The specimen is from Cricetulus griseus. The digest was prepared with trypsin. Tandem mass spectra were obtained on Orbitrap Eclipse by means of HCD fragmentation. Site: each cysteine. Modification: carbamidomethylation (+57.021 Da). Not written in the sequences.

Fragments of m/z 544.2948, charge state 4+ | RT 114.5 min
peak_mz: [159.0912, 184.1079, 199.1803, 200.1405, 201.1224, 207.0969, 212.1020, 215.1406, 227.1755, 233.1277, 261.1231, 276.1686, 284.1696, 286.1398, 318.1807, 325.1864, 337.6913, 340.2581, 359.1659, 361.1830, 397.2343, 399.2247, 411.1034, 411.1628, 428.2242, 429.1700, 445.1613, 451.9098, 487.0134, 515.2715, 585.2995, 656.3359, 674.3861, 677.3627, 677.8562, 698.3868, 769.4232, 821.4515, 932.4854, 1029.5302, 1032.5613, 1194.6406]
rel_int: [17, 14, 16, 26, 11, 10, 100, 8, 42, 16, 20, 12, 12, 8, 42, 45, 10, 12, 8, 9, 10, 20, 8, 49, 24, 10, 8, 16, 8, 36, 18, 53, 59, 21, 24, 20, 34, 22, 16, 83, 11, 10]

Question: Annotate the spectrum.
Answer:
- 184.1079: internal PN-CO
- 199.1803: internal LI-CO
- 212.1020: internal PN
- 227.1755: internal LI
- 233.1277: internal PY-CO
- 261.1231: internal PY
- 276.1686: b2
- 284.1696: y2
- 286.1398: internal GLD
- 325.1864: internal PNL
- 337.6913: b6^2+
- 399.2247: internal LGLD
- 428.2242: y4
- 451.9098: y12^3+
- 515.2715: y9^2+
- 585.2995: internal PNLPY
- 656.3359: y6
- 674.3861: b6
- 677.3627: y12^2+
- 698.3868: internal PNLPYL
- 769.4232: y7
- 821.4515: b7
- 932.4854: y8
- 1029.5302: y9
- 1032.5613: b9

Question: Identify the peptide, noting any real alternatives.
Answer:
1. FKLGLDFPNLPYLIDGSHK (0.99)

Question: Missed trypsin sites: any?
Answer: After K2; 1 in total.

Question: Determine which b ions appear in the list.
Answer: b2, b6, b7 and b9.

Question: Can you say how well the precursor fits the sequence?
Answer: Theory gives m/z 544.2966; the error is then -3.3 ppm.